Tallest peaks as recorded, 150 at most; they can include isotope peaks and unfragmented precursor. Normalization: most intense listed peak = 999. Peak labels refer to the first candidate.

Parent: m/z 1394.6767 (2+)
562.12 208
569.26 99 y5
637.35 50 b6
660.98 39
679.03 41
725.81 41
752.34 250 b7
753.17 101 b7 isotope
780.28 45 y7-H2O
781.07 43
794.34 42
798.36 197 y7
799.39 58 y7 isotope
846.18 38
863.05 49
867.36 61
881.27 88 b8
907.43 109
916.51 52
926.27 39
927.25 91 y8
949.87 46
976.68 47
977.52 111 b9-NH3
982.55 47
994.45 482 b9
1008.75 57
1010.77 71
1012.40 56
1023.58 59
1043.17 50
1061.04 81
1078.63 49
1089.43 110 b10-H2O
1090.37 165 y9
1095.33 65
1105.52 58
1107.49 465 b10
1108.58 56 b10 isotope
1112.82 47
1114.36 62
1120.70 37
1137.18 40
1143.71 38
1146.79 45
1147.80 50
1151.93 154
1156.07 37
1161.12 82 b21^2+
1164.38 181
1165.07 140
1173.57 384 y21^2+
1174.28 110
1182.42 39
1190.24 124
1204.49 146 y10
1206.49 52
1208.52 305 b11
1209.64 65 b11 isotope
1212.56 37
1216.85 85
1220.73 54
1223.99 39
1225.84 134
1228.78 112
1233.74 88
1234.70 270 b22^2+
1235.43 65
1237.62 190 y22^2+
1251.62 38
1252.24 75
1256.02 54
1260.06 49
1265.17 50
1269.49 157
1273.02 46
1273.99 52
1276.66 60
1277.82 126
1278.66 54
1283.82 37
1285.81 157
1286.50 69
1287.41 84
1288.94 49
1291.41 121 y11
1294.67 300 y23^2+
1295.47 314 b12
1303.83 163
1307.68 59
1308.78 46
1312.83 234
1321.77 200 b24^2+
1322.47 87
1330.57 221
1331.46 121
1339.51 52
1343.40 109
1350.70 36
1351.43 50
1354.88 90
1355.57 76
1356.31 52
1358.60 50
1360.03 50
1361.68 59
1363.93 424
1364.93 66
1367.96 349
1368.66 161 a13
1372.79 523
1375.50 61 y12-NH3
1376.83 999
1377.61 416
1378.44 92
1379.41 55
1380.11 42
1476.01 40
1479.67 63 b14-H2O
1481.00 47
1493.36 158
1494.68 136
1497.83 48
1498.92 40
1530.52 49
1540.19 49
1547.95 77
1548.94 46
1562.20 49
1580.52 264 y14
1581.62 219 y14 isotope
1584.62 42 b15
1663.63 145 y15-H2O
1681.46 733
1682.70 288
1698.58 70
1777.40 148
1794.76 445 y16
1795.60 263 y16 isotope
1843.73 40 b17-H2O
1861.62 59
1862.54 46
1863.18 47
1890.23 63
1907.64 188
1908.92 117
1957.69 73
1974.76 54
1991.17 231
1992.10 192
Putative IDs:
1. TVNKHGDEIITSTTSNYETQTFSSK 0.99
Elemental formula: C118H186N32O46 | Calculated mass: 2787.3199 Da | Precursor mass error: +6.8 ppm | Intensity explained: 35% | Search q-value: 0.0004 | Protein match: Pre-mRNA-processing-splicing factor 8 (PRPF8, Q6P2Q9) | Position in protein: 2046-2070 | Species: Homo sapiens | Precursor neutral mass: 2787.339 Da

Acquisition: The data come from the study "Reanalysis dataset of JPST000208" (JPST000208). Derived from Homo sapiens. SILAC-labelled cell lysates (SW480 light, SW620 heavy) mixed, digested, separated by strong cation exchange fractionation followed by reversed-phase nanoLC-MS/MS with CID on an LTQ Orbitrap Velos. The sample: material: cultured cells; health: colorectal cancer; mixed cell lines: SW480 (non-metastatic) and SW620 (metastatic). The protease used was trypsin. Data acquired on LTQ Orbitrap Velos. Fragment tolerance: 0.5 m/z.